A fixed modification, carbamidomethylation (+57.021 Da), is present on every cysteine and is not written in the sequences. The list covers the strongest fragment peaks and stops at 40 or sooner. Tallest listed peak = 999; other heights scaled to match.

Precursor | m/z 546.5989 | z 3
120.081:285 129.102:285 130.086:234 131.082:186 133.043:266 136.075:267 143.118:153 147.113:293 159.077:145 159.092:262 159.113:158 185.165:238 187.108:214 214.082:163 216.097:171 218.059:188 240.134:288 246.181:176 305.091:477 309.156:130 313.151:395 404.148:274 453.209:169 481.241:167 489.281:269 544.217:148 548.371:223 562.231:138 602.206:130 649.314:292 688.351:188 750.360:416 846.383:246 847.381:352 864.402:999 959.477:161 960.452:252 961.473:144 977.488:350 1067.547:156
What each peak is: 864.402: y7, 305.091: internal-SGC, 750.360: y6, 847.381: y7-NH3, 977.488: y8, 147.113: y1, 649.314: y5, 240.134: b3-H2O, 129.102: y1-H2O, 489.281: y4, 133.043: Imm-C(cam), 159.092: Imm-W, 130.086: y1-NH3, 187.108: internal-SV, 218.059: internal-GC, 131.082: a2, 246.181: y2, 216.097: internal-NT, 959.477: y8-H2O, 159.113: internal-SV-CO, 544.217: b6-H2O, 159.077: b2, 562.231: b6
Candidate peptides:
1) ASVSGCVINTCGWVK | 0.99
Mods: only the fixed ones; Chemical formula: C69H112N20O22S2; Explained intensity: 64%; Bond coverage: 9 of 14; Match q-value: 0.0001; Source protein: Polyribonucleotide 5'-hydroxyl-kinase Clp1 (CLP1, Q92989); Taxon: Homo sapiens; Measured neutral mass: 1636.775 Da; Order not fixed by the main ion series: A1-S2, V3-C6, G12-W13

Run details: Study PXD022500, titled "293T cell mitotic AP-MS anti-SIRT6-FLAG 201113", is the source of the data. This sample is of Homo sapiens origin. Protein cleavage by trypsin. Spectra from Q Exactive HF, fragmentation method HCD.